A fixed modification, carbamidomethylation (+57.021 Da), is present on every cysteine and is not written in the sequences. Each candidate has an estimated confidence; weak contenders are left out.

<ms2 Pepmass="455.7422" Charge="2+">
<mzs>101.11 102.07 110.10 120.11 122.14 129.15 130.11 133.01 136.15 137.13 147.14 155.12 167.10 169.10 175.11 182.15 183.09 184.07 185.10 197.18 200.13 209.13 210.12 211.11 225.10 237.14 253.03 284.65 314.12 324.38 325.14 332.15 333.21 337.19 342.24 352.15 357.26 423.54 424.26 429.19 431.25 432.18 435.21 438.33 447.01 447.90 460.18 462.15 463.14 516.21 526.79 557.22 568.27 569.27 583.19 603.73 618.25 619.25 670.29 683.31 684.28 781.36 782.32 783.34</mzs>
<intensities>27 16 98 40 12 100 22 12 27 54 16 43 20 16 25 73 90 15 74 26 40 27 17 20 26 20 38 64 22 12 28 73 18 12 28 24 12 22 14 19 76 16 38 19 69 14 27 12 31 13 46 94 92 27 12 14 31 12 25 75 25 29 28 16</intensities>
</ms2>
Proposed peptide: QVDHVFR[Label:13C(6)15N(4)] (prob. 99%)
Mods: a heavy SILAC label on R7 | Theoretical neutral mass: 909.4696 Da | Error: +0.3 ppm | Bond coverage: 5 of 6 | Organism: Homo sapiens | Residues the ladder does not order: Q1-V2
Peak identities: 101.11 is a1; 110.10 is imm(H); 120.11 is imm(F); 167.10 is y1-H2O; 185.10 is y1; 200.13 is a2; 211.11 is b2-NH3; 284.65 is y4²⁺; 314.12 is y2-H2O; 325.14 is b3-H2O; 332.15 is y2; 342.24 is y5²⁺; 431.25 is y3; 432.18 is y3 13C; 447.01 is p-H2O²⁺; 462.15 is b4-H2O; 568.27 is y4; 569.27 is y4 13C; 683.31 is y5; 684.28 is y5 13C

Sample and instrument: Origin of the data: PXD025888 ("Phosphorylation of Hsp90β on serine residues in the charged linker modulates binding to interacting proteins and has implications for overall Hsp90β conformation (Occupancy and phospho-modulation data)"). Organism of origin: Homo sapiens. Spectrometer: Orbitrap Fusion. Fragment m/z values are accurate only to about 0.5.